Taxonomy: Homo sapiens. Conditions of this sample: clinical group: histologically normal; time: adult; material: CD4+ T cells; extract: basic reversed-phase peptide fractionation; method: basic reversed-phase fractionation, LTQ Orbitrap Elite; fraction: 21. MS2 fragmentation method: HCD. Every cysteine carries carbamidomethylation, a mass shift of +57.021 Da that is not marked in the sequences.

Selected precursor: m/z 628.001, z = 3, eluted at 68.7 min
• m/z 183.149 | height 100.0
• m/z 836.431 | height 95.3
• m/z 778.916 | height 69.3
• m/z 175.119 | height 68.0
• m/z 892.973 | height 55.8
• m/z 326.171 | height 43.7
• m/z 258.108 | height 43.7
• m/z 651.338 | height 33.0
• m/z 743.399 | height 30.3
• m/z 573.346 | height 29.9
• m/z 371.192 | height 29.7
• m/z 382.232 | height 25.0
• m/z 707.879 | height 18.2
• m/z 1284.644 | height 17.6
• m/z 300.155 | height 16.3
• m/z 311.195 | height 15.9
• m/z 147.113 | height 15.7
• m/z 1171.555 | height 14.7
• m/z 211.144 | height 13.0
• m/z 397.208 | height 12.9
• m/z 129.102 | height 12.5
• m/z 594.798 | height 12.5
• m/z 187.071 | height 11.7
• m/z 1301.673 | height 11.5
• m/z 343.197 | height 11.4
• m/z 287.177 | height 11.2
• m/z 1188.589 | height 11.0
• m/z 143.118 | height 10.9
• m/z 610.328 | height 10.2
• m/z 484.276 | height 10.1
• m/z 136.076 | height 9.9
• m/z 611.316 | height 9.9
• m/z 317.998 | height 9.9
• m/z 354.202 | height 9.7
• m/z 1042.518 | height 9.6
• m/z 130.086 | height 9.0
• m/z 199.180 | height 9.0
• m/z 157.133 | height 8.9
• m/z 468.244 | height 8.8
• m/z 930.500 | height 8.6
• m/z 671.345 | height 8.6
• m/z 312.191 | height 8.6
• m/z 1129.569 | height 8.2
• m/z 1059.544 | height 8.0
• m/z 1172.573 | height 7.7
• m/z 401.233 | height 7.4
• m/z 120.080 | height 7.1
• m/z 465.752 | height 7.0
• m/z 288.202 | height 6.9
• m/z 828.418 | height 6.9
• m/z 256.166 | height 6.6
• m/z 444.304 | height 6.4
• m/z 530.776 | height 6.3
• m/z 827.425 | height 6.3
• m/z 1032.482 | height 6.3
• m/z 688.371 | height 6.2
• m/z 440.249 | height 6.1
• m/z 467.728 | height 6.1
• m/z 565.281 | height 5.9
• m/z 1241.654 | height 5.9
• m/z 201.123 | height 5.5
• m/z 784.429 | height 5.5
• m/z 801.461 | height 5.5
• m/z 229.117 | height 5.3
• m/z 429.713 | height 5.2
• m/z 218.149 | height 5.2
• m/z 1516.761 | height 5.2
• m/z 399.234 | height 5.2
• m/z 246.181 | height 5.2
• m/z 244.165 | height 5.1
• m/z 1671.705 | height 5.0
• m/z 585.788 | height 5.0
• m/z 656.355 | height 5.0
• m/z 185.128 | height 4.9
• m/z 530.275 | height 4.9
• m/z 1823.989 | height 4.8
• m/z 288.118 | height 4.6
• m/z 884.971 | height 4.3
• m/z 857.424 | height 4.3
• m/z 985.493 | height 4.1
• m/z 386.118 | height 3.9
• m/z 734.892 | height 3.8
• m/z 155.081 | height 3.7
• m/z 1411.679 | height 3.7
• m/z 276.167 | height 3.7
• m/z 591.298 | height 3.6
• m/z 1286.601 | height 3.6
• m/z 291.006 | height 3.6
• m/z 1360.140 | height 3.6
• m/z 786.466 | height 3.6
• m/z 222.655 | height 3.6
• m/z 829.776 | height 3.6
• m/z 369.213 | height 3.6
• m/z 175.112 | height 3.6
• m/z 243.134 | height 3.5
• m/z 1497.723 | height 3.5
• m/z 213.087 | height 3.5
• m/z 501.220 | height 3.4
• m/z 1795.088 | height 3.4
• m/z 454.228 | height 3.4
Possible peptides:
1) PLDAAIIEEELDELRR (confidence 99%)
Mods: none
Formula: C81H136N22O29
Calculated mass: 1880.9844 Da
Backbone bonds with an ion: 14 of 15
Protein match: Nesprin-1 (SYNE1, Q8NF91)
Position in protein: 8179-8194
Order taken from the database: L14-R15
Fragment matches: 175.119 y1, 444.304 y3, 222.655 y3^2, 573.346 y4, 287.177 y4^2, 688.371 y5, 801.461 y6, 401.233 y6^2, 930.500 y7, 465.752 y7^2, 1059.544 y8, 530.275 y8^2, 1188.589 y9, 594.798 y9^2, 1301.673 y10, 651.338 y10^2, 707.879 y11^2, 743.399 y12^2, 778.916 y13^2, 836.431 y14^2, 892.973 y15^2, 211.144 b2, 326.171 b3, 397.208 b4, 468.244 b5, 671.345 y5-NH3, 784.429 y6-NH3, 1042.518 y8-NH3, 1171.555 y9-NH3, 585.788 y9-H2O^2, 1284.644 y10-NH3, 734.892 y12-NH3^2, 827.425 y14-H2O^2, 183.149 a2, 369.213 a4, 440.249 a5, 157.133 int. AI-CO, 185.128 int. AI, 187.071 int. DA, 201.123 int. LD-CO, 229.117 int. LD, 243.134 int. IE, 256.166 int. AAI, 258.108 int. DAA, 300.155 int. LDA, 371.192 int. LDAA, 399.234 int. ELR, 501.220 int. IEEE, 530.776 y8^2 M+1